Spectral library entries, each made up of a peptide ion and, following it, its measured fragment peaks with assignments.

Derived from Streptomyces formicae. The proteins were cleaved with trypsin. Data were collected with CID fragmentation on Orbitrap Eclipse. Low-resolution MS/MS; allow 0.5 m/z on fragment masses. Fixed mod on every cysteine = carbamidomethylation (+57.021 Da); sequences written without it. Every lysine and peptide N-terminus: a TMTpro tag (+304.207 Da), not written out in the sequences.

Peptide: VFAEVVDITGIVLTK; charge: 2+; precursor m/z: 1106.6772
404.28|35 = b1
436.41|15
451.26|28 = y1
551.39|13 = b2
552.29|63 = y2
622.50|18 = b3
659.56|22
665.51|47 = y3
682.29|14
725.52|15
751.42|41 = b4
764.54|79 = y4
814.15|20
849.37|15
850.11|15
850.50|33 = b5
859.37|22
861.73|18
877.69|14 = y5
878.70|16
920.64|18
933.39|20
934.59|82 = y6
949.61|71 = b6
959.56|24
960.89|22
976.67|14
985.58|19
1008.00|13
1017.27|14
1032.91|17
1035.68|92 = y7
1036.47|14
1053.93|13
1059.51|15
1064.63|93 = b7
1076.25|12
1088.46|27
1088.85|40
1089.49|20
1138.00|25
1148.82|34 = y8
1177.63|100 = b8
1178.04|12
1182.46|14
1262.94|13
1263.80|66 = y9
1264.53|21
1278.69|43 = b9
1279.71|33 = b9 iso1
1297.53|19
1362.78|42 = y10
1448.79|55 = b11
1449.18|25
1461.76|37 = y11
1462.26|15
1489.68|16
1547.83|79 = b12
1548.96|24 = b12 iso1
1661.05|35 = b13
1661.95|53 = y13
1664.94|15
1762.82|13
1809.12|56 = y14
Assignment confidence: 99%

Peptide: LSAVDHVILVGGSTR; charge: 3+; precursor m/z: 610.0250
355.10|6
420.24|12 = y4
421.27|3 = y4 iso1
450.28|14
450.74|9
451.25|5
455.14|4
455.81|3
463.34|7
464.27|85 = b6²⁺
464.88|63
477.26|44 = y5
478.28|11 = y5 iso1
488.24|7
489.29|22
499.79|9
500.29|8
504.75|7
505.22|6
513.41|7
513.83|100 = b7²⁺
514.33|73
514.84|10
519.83|11 = y10²⁺
520.33|10
556.88|5
561.23|8
561.90|5
570.37|66 = b8²⁺
570.88|54
571.36|10
576.35|44 = y6
577.41|21
592.36|3
598.18|4
601.39|7
604.18|7
604.68|3
626.87|27 = y12²⁺ or b9²⁺
627.39|40
627.92|8
662.99|4
675.41|7 = b4
676.40|18 = b10²⁺
676.93|25
677.55|5
689.46|42 = y7
690.46|22 = y7 iso1
691.41|4
704.91|6
705.44|9
705.93|3
790.53|30 = b5
791.51|14 = b5 iso1
792.46|3
802.53|76 = y8
803.50|63
804.31|6
804.71|5
837.00|4
837.50|8
838.02|3
901.59|17 = y9
902.51|12 = y9 iso1
Assignment confidence: 99%

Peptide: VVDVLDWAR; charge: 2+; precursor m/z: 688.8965
305.20|5
376.28|5 = a1
388.20|3
404.31|13 = b1
415.19|3 = y3-NH3
432.22|74 = y3
433.25|6 = y3 iso1
451.35|10
452.31|3
461.25|8
503.30|7 = b2
542.24|8
546.39|4
561.32|5
564.35|4
568.26|16
574.34|5
575.75|5
614.36|4
615.21|11
617.27|4
618.38|55 = b3
619.15|4
622.25|10
623.29|6
624.34|5
628.27|6
632.33|8
653.45|6
660.34|4 = y5
661.19|4
662.41|5
666.71|5
667.54|4
671.03|5
671.41|5
674.75|7
679.90|18 = p-H2O²⁺
703.34|4
717.42|6 = b4
717.82|4
750.81|5
751.35|5
759.45|49 = y6
760.37|8 = y6 iso1
807.39|6
816.48|6
830.51|9 = b5
874.43|10 = y7
945.54|100 = b6
946.60|11 = b6 iso1
973.52|26 = y8
974.47|4 = y8 iso1
1131.61|5 = b7
1147.59|8
1202.66|9 = b8
1215.64|8
1216.64|15
1217.64|4
1218.68|4
1219.67|58
1220.54|20
1221.65|23
1222.65|18
Assignment confidence: 99%